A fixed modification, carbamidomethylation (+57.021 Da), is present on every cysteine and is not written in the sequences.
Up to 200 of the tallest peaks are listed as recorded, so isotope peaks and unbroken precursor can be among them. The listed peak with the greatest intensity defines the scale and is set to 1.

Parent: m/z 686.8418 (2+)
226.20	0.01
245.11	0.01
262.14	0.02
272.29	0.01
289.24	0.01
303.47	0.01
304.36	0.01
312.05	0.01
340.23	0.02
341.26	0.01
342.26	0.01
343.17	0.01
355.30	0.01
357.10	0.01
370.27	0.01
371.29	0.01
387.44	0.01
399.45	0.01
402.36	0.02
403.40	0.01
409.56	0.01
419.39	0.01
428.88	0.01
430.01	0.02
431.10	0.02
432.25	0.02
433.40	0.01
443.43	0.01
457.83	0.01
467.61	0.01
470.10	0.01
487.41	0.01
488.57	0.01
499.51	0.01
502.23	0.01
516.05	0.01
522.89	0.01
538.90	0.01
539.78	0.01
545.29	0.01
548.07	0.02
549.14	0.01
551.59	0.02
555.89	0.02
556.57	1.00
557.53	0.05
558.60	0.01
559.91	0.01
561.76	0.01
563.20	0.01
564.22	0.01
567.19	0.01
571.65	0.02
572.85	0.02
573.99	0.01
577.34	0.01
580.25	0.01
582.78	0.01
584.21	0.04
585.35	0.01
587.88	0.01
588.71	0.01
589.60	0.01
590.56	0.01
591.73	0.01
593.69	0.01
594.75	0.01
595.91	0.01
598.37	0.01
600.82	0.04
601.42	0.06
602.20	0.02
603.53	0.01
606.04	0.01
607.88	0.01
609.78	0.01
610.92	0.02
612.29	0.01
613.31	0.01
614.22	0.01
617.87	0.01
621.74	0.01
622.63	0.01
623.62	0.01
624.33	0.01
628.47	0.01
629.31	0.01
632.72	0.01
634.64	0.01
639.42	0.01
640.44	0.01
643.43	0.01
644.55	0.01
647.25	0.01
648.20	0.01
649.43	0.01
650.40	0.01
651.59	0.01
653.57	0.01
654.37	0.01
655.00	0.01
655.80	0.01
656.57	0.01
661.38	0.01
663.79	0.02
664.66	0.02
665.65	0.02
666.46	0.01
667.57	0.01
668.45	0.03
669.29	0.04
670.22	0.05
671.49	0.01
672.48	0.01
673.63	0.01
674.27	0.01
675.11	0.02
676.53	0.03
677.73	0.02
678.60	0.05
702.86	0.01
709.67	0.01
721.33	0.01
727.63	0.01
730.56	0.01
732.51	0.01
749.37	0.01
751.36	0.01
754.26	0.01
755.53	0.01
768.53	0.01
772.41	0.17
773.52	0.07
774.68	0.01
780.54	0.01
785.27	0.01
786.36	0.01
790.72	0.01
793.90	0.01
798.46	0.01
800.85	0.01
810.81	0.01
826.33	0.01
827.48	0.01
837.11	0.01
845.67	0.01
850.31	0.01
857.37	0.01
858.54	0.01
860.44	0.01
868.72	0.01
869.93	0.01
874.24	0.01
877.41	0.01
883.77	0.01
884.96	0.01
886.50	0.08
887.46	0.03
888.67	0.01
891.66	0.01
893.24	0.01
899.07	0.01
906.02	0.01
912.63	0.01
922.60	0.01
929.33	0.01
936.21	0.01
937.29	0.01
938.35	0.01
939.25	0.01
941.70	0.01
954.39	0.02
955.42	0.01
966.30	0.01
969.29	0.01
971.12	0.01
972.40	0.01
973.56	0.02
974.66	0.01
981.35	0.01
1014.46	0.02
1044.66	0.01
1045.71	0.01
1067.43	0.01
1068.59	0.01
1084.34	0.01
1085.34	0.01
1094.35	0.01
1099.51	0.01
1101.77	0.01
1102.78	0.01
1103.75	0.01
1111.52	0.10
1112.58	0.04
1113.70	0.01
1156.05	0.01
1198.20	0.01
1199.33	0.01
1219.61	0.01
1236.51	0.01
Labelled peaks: 402.36 is y3 +LNR, 772.41 is y6 +PSW, 886.50 is y7 +N, 1111.52 is y9 +PQ, 556.57 is y9++, 601.42 is b5, 584.21 is b5-NH3, 403.40 is y3 M+1, 585.35 is b5-NH3 M+1, 773.52 is y6 M+1, 887.46 is y7 M+1, 1112.58 is y9 M+1
Likeliest peptide: FNPQNPSWLNR (confidence 0.99)
Modifications: none | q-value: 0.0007 | Order not fixed by the main ion series: F1-N2, P3-Q4, P6-W8, L9-R11

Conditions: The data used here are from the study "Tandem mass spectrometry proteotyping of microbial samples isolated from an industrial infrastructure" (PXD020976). Cell pellets lysed in LDS buffer with bead-beating, short SDS-PAGE migration, in-gel trypsin digestion, nanoLC C18 gradient, LTQ-Orbitrap XL MS/MS. enzyme=trypsin. The fragment scans are low resolution (about ±0.5 m/z).